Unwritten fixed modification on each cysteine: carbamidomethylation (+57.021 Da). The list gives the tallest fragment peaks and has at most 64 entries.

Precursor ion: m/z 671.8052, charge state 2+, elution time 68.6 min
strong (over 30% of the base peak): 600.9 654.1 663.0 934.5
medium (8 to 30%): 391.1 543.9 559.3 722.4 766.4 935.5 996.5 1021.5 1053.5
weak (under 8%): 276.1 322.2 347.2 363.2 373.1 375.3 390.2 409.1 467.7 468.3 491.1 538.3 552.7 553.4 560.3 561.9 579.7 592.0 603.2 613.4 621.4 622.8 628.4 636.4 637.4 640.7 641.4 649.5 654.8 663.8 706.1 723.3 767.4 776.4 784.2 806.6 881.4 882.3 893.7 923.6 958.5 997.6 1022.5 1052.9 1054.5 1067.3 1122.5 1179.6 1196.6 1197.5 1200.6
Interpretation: YGTSPDYPWEK 90%
Molecular formula: C63H83N13O20
Error: +6.0 ppm
Explained intensity: 50%
From protein: Uncharacterized protein YyaQ (yyaQ, P37507)
Protein positions: 15-25
Neutral mass: 1341.596 Da
Fragment matches: 276.1 (y2), 322.2 (b3), 391.1 (b4-18), 409.1 (b4), 559.3 (y4), 560.3 (y4+i), 603.2 (b6-18), 621.4 (b6), 663.0 (p-18^2), 722.4 (y5), 723.3 (y5+i), 766.4 (b7-18), 767.4 (b7-18+i), 881.4 (b8), 934.5 (y7), 935.5 (y7+i), 1021.5 (y8), 1022.5 (y8+i), 1122.5 (y9), 1179.6 (y10), 1196.6 (b10), 1197.5 (b10+i)

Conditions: Sample species: Bacillus subtilis subsp. subtilis str. 168. The sample: strain: 168 trp+; material: cells; extract: trypsin digest; method: LTQ Orbitrap Elite, CID. The proteins underwent trypsin digestion. The fragmentation method was CID. MS2 resolution: low (0.5 m/z tolerance).